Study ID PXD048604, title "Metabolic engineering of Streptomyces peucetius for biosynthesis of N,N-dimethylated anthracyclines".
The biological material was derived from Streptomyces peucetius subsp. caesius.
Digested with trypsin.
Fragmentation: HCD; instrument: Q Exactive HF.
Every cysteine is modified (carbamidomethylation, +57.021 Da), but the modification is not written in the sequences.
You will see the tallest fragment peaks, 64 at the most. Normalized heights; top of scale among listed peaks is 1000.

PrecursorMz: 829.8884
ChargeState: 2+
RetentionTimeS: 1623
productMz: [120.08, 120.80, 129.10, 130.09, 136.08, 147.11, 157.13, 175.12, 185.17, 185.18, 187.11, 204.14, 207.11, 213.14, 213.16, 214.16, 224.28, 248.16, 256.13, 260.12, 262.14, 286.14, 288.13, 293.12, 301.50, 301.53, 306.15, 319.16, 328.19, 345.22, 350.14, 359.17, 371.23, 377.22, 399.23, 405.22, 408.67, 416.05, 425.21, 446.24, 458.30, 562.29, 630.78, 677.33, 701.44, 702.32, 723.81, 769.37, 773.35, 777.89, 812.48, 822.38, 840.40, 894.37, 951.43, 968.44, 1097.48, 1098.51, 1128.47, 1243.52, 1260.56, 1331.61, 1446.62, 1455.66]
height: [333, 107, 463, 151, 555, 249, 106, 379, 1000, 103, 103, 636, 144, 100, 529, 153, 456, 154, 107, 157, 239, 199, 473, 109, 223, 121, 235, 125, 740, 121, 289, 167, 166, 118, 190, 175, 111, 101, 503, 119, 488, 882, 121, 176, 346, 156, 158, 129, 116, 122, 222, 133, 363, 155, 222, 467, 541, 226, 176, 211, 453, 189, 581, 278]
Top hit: IVDAYEQYDSRN[Deamidated]GK
Estimated probability: 99%
PTMs: deamidation on N12
Chemical formula: C71H107N19O27
Precursor error: +2.3 ppm
Bond coverage: 12 of 13
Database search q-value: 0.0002
Organism: Streptomyces peucetius
Neutral mass: 1657.762 Da
Stretches of unproven order: S10-R11
Fragment annotation: y1 147.11 | y2 204.14 | y3 319.16 | y6 677.33 | y7 840.40 | y8 968.44 | y10 1260.56 | y10(2+) 630.78 | y11 1331.61 | y12 1446.62 | y12(2+) 723.81 | y13(2+) 773.35 | b2 213.16 | b3 328.19 | b4 399.23 | b5 562.29 | b9 1097.48 | b12 1455.66 | y1-18 129.10 | y1-17 130.09 | y2-17 187.11 | y7-18 822.38 | y8-17 951.43 | y10-17 1243.52 | a2 185.17 | a4 371.23 | int. VDA 286.14 | int. YE 293.12 | int. DAY 350.14 | int. DSR 359.17 | Y immonium 136.08